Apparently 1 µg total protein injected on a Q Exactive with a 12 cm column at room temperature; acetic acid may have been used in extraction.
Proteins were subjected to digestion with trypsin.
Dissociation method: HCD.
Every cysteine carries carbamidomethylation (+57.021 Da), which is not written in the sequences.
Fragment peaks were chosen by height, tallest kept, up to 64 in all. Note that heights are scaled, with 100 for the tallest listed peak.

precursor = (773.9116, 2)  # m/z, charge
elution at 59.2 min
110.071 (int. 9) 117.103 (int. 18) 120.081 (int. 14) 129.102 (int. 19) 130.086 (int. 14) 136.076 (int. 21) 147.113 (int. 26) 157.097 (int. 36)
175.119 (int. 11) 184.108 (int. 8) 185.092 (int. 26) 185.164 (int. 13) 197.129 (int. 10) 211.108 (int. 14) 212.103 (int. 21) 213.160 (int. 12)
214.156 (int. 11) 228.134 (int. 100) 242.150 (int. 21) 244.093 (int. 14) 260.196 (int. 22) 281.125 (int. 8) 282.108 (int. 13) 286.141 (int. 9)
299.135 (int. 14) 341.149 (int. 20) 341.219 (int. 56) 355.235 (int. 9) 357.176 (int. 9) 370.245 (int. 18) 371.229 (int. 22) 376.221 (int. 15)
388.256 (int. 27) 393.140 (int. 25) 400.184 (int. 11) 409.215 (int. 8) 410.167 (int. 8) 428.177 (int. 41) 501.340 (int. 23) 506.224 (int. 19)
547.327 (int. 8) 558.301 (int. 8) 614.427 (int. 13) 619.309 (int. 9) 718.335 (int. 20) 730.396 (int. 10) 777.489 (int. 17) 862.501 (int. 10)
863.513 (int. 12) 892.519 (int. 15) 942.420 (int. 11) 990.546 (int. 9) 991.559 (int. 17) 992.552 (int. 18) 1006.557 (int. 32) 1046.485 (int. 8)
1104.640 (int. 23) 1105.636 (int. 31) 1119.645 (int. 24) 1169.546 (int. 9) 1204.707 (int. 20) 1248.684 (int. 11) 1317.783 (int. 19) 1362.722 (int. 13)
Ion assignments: 147.113 y1 | 260.196 y2 | 388.256 y3 | 501.340 y4 | 614.427 y5 | 777.489 y6 | 892.519 y7 | 1006.557 y8 | 1119.645 y9 | 1248.684 y10 | 1362.722 y11 | 730.396 y12^2+ | 185.092 b2 | 299.135 b3 | 428.177 b4 | 1046.485 b9 | 129.102 y1-H2O | 130.086 y1-NH3 | 370.245 y3-H2O | 371.229 y3-NH3 | 281.125 b3-H2O | 282.108 b3-NH3 | 410.167 b4-H2O | 157.097 a2 | 400.184 a4 | 341.149 int. PNE | 355.235 int. LIQ | 357.176 int. NEL | 393.140 int. NDY | 506.224 int. LNDY | 136.076 Imm-Y
Candidate: SPNELNDYLIQLK, 99%
Elemental formula: C69H111N17O23
Theoretical neutral mass: 1545.8039 Da
Explained intensity: 49%
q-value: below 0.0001